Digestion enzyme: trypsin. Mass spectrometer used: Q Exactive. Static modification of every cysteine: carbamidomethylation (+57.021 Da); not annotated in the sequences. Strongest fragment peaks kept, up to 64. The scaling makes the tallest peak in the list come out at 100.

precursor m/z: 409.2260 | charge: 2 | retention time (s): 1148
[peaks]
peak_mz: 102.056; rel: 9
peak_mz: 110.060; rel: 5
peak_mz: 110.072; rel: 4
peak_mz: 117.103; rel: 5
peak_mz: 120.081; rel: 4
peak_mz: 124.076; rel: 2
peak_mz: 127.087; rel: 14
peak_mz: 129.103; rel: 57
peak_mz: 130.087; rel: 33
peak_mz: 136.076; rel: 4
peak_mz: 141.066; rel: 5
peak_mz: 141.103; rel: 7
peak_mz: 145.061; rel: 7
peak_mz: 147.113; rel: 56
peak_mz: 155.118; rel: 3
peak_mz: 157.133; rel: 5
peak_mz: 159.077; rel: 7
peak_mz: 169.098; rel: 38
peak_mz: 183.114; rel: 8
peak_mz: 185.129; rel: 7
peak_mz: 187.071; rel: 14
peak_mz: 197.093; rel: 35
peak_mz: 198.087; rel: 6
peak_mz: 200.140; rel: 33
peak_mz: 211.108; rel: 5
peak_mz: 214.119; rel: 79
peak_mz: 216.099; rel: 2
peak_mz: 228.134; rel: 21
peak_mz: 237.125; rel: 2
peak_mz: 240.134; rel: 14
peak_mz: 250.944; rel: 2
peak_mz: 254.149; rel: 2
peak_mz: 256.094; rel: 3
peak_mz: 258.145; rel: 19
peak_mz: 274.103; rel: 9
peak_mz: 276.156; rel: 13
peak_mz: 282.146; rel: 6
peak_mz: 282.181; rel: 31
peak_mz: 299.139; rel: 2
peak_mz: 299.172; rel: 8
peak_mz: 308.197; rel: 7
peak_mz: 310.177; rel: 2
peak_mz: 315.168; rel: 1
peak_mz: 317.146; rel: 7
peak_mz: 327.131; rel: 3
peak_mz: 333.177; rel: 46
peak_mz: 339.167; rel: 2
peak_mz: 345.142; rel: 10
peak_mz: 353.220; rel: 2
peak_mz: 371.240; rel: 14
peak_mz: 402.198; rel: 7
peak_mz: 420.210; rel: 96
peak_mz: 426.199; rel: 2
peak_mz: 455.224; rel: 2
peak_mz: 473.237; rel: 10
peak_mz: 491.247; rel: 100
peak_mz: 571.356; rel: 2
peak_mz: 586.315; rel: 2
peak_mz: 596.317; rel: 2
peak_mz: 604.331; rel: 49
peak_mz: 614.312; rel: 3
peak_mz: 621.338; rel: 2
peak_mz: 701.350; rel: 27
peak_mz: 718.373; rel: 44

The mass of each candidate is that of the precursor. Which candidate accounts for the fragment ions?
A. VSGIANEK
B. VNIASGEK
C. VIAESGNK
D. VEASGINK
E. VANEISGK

Pick B, VNIASGEK.

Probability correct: 99%
Labelled peaks: [(102.056, "imm(E)"), (129.103, "y1-H2O"), (130.087, "y1-NH3"), (141.066, "internal AS-H2O"), (145.061, "internal SG"), (147.113, "y1"), (157.133, "internal IA-CO"), (159.077, "internal AS"), (185.129, "internal IA"), (187.071, "internal GE"), (197.093, "b2-NH3"), (198.087, "internal ASG-H2O"), (200.140, "internal NI-CO"), (214.119, "b2"), (216.099, "internal ASG"), (228.134, "internal NI"), (237.125, "y5-H2O(2+)"), (256.094, "internal SGE-H2O"), (258.145, "y2-H2O"), (274.103, "internal SGE"), (276.156, "y2"), (299.172, "internal NIA"), (310.177, "b3-NH3"), (315.168, "y3-H2O"), (333.177, "y3"), (345.142, "internal ASGE"), (402.198, "y4-H2O"), (420.210, "y4"), (473.237, "y5-H2O"), (491.247, "y5"), (586.315, "y6-H2O"), (604.331, "y6"), (701.350, "y7-NH3"), (718.373, "y7")]